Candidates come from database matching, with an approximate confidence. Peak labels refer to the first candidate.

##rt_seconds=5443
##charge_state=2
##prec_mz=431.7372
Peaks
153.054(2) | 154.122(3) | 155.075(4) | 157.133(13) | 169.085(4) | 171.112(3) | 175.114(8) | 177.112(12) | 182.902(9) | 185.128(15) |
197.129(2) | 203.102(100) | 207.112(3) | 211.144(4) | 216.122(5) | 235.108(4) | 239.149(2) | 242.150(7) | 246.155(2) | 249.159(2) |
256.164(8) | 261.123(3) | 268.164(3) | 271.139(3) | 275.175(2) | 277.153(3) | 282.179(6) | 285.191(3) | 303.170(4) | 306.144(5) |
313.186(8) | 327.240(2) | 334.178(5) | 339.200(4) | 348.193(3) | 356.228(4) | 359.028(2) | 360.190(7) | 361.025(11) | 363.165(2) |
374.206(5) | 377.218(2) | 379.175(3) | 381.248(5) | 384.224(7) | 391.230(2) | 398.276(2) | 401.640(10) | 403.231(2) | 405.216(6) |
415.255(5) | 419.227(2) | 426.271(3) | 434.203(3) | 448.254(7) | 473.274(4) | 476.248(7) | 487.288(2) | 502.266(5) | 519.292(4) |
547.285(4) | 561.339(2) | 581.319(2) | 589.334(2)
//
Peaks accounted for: 157.133: a2, 185.128: b2, 203.102: y2, 242.150: internal LGA, 256.164: b3, 306.144: internal AAY, 334.178: internal YLG, 339.200: internal LGAP, 348.193: internal AYL, 391.230: a4, 419.227: b4, 561.339: a6, 589.334: b6
Match: LAAYLGAPS
Confidence: 55%

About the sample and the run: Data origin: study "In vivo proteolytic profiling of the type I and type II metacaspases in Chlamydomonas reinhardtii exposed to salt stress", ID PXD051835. Origin (species): Chlamydomonas reinhardtii. The peptides result from digestion with trypsin. MS/MS acquired on Q Exactive HF.